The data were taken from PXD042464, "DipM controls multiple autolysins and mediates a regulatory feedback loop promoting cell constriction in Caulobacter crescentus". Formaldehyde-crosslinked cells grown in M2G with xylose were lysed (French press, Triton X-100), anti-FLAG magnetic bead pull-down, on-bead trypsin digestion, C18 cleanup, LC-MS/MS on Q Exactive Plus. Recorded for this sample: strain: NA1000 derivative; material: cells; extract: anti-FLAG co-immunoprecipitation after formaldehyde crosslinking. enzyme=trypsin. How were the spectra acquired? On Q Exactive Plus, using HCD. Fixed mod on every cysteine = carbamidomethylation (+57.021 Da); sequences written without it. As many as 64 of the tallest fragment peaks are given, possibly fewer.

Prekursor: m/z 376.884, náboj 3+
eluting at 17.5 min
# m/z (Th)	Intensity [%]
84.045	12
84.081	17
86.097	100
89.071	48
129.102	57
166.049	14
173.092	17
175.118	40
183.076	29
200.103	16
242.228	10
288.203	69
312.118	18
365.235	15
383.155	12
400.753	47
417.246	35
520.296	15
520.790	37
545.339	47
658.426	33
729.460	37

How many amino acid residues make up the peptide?
The peptide has 10 residues.

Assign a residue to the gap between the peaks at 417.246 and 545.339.
The residue matching the gap of 128.093 is lysine (K), residue mass 128.095.

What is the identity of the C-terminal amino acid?
R, that is, arginine.

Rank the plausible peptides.
AQEAALKELR 0.99

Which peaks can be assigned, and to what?
y1 at 175.118, y2 at 288.203, y3 at 417.246, y4 at 545.339, y5 at 658.426, y6 at 729.460, y6²⁺ at 365.235, y7²⁺ at 400.753, b2 at 200.103, y9-H2O²⁺ at 520.296, y9-NH3²⁺ at 520.790, b2-NH3 at 183.076, b3-NH3 at 312.118, b4-NH3 at 383.155, immonium E-H2O at 84.045, immonium K-NH3 at 84.081, immonium L/I at 86.097

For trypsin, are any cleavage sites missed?
missed=1; after K7.